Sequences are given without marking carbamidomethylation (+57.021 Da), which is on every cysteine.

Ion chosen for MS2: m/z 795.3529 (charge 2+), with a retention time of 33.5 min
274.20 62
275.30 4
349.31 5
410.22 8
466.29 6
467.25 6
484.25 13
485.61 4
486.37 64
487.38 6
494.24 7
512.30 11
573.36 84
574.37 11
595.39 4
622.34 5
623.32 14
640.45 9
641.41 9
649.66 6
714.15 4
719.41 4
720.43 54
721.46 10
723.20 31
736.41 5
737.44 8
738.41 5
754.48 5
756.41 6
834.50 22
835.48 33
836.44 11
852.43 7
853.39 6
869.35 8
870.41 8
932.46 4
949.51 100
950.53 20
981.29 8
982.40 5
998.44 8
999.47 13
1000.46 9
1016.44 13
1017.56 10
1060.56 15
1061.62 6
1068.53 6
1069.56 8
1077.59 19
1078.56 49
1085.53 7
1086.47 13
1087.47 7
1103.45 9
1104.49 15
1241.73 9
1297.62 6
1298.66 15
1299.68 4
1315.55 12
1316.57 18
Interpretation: SGFGYQ[Deamidated]N[Deamidated]NFSPDVR (0.45) or SGFGYQ[Deamidated]NN[Deamidated]FSPDVR (0.25) or SGFGYQN[Deamidated]N[Deamidated]FSPDVR (0.20) or SGFGYQN[Deamidated]NFSPDVR picked at isotope +1 (0.10)
Observed mass: 1588.691 Da
Ion assignments for the first candidate:
274.20 62 y2 or b3-H2O
275.30 4 n/a
349.31 5 b4
410.22 8 n/a
466.29 6 y8-H2O++
467.25 6 n/a
484.25 13 a5
485.61 4 n/a
486.37 64 y4
487.38 6 y4 M+1
494.24 7 b5-H2O
512.30 11 b5
573.36 84 y5
574.37 11 y5 M+1
595.39 4 n/a
622.34 5 n/a
623.32 14 b6-H2O
640.45 9 n/a
641.41 9 n/a
649.66 6 n/a
714.15 4 n/a
719.41 4 n/a
720.43 54 y6
721.46 10 y6 M+1
723.20 31 y12++
736.41 5 n/a
737.44 8 n/a
738.41 5 n/a
754.48 5 n/a
756.41 6 b7
834.50 22 y7
835.48 33 n/a
836.44 11 n/a
852.43 7 b8-H2O
853.39 6 n/a
869.35 8 n/a
870.41 8 b8
932.46 4 y8-NH3
949.51 100 y8
950.53 20 y8 M+1
981.29 8 n/a
982.40 5 n/a
998.44 8 n/a
999.47 13 b9-H2O
1000.46 9 n/a
1016.44 13 n/a
1017.56 10 n/a
1060.56 15 y9-H2O
1061.62 6 y9-H2O M+1
1068.53 6 n/a
1069.56 8 n/a
1077.59 19 n/a
1078.56 49 y9
1085.53 7 n/a
1086.47 13 b10-H2O
1087.47 7 n/a
1103.45 9 n/a
1104.49 15 b10
1241.73 9 y10
1297.62 6 n/a
1298.66 15 y11
1299.68 4 n/a
1315.55 12 n/a
1316.57 18 b12

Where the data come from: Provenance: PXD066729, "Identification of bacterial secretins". Recorded for this sample: organism: Oscillatoria lutea; material: cell envelope. The sample was digested using trypsin. Mass spectrometer LTQ Orbitrap Elite, fragmentation CID. Fragment masses are of low resolution, good to about 0.5 m/z.